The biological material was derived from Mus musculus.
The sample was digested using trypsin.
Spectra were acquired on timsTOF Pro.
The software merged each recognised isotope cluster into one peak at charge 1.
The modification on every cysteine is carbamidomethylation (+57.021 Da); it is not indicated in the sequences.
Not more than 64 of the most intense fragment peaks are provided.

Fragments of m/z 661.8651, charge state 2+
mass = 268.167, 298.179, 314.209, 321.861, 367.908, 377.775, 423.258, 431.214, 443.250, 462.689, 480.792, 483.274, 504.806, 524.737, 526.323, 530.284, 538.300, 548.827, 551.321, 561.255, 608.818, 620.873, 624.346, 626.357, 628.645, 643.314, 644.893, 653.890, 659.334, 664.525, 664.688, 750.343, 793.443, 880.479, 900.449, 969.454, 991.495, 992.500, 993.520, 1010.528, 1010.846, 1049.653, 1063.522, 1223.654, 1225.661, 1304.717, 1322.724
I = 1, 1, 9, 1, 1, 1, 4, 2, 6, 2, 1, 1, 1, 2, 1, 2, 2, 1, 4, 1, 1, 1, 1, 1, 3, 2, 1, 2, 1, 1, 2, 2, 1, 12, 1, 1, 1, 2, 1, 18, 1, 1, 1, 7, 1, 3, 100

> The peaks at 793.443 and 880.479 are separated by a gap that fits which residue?
Between the peaks lies a gap of 87.036, matching serine (S), for which the residue mass is 87.032.

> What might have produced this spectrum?
1. VK[+86.0368]ESEIQYLK, fairly high, 90%

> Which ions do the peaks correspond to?
314.21 b2; 423.26 y3; 431.21 internal K[+86.0368]ES; 443.25 b3; 530.28 b4; 551.32 y4; 659.33 b5; 793.44 y6; 880.48 y7; 991.50 y8-18; 992.50 y8-17; 1063.52 b8; 1223.65 y9; 1322.72 precursor

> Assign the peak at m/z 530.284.
m/z: 530.284 | Ion: b4 | Description: the first 4 residues (VKES), charge 1+

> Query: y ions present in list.
y3, y4, y6, y7 and y9.